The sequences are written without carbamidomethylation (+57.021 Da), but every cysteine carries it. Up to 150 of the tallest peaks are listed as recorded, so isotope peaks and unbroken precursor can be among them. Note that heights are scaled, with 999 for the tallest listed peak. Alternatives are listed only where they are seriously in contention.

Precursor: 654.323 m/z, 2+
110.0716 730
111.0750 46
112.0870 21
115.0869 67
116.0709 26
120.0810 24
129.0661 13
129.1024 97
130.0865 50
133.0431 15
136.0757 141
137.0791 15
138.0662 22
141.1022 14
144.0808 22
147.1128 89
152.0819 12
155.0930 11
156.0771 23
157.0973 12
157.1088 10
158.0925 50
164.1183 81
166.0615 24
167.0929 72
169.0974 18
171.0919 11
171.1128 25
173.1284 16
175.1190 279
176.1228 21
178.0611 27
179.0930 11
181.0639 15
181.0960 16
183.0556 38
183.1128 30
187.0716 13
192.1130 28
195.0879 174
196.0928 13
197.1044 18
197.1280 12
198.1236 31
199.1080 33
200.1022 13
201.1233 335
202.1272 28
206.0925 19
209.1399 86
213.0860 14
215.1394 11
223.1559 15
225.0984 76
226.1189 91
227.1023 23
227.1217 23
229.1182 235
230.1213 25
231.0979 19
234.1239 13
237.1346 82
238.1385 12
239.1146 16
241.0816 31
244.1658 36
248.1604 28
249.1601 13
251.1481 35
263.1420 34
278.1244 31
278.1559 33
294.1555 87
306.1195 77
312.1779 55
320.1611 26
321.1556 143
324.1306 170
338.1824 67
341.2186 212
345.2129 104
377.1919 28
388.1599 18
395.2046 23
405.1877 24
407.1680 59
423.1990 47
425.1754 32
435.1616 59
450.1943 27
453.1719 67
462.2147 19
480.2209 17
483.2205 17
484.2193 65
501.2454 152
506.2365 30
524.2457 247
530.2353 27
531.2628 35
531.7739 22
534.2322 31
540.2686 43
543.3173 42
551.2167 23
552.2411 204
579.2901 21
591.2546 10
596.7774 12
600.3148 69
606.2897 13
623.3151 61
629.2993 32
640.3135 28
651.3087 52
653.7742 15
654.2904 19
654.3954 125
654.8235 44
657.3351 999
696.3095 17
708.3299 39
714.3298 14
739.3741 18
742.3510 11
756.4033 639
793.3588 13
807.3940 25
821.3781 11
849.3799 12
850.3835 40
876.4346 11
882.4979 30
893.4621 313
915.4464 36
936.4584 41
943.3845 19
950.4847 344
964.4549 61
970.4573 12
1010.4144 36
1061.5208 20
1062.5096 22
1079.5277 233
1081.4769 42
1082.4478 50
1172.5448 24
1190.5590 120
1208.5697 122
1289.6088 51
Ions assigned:
657.3351 → y5
110.0716 → immonium H
756.4033 → y6
950.4847 → y8
201.1233 → a2
893.4621 → y7
175.1190 → y1
524.2457 → a5
229.1182 → b2
1079.5277 → y9
552.2411 → b5
195.0879 → int(GH)
324.1306 → int(EGH)
501.2454 → y3
321.1556 → y2-NH3
136.0757 → immonium Y
1208.5697 → y10
1190.5590 → y10-H2O
129.1024 → int(VG-CO)
294.1555 → int(GHV)
209.1399 → int(HV-CO)
237.1346 → int(HV)
306.1195 → int(EGH-H2O)
167.0929 → int(GH-CO)
600.3148 → y4
338.1824 → y2
453.1719 → int(EEGH)
484.2193 → y3-NH3
623.3151 → a6
651.3087 → b6
158.0925 → y1-NH3
423.1990 → int(EGHV)
111.0750 → immonium H iso1
540.2686 → y9 2+
708.3299 → b7
531.2628 → y9-H2O 2+
534.2322 → b5-H2O
202.1272 → a2 iso1
640.3135 → y5-NH3
320.1611 → int(GVY)
230.1213 → b2 iso1
807.3940 → b8
1062.5096 → y9-NH3
112.0870 → immonium R-NH3
176.1228 → y1 iso1
1061.5208 → y9-H2O
739.3741 → y6-NH3
483.2205 → int(GVYY)
137.0791 → immonium Y iso1
196.0928 → int(GH) iso1
187.0716 → int(EG)
970.4573 → b9
157.0973 → int(VG)
238.1385 → int(HV) iso1
876.4346 → y7-NH3
157.1088 → y1-H2O
Possible identities:
1. VEEGHVGVYYR | 0.99
Modifications: none | Elemental formula: C59H86N16O18 | Bond coverage: 10 of 10 | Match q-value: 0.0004 | Order not fixed by the main ion series: none

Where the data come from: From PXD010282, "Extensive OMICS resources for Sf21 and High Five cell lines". Species listed for the study: Spodoptera frugiperda and Trichoplusia ni. Sample conditions: strain: Sf21; material: cells; extract: tryptic peptides, high pH reversed-phase prefractionated; method: MaxQuant Andromeda peak list, HCD FTMS. The proteins had been digested by trypsin. Charge deconvolution was applied to those fragments whose charge was readable.